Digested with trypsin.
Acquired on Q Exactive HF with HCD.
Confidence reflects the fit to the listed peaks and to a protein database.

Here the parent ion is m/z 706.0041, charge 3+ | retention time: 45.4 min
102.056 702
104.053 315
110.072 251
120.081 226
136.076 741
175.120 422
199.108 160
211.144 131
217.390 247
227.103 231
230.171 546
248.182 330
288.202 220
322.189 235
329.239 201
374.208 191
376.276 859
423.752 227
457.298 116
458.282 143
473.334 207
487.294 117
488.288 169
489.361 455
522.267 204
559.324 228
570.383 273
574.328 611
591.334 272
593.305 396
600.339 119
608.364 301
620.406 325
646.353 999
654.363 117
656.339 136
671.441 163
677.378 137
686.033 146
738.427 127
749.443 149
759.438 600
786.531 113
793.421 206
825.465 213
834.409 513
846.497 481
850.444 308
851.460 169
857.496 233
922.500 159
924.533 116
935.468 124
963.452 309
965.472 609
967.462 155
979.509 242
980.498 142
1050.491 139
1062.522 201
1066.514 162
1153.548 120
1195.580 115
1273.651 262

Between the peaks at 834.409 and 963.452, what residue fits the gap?
The separation is 129.043, consistent with glutamate (E) at residue mass 129.043.

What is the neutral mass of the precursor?
With 1.00728 as the proton mass, (m/z − 1.00728) × 3 = 2114.990 Da.

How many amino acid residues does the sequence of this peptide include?
17 residues in total.

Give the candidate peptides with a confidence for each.
[TMT6plex]-VMNMEESTN[Deamidated]GSLAAEFR [0.99]

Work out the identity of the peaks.
102.056 [imm(E)], 104.053 [imm(M)], 120.081 [imm(F)], 175.120 [y(1)], 230.171 [cleaved tag], 322.189 [y(2)], 329.239 [b(1)], 522.267 [y(4)], 574.328 [b(3)], 593.305 [y(5)], 793.421 [y(7)], 834.409 [b(5)], 850.444 [y(8)], 963.452 [b(6)], 965.472 [y(9)], 1050.491 [b(7)], 1066.514 [y(10)], 1153.548 [y(11)]

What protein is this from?
Signal transducer and activator of transcription 1 (Stat1, A0A0G2JX93), residues 815 to 831; number of other genes with the same peptide: 1.

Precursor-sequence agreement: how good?
From the calculated m/z, 706.0011, an error of +4.2 ppm follows.

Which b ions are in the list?
b1, b3, b5, b6 and b7.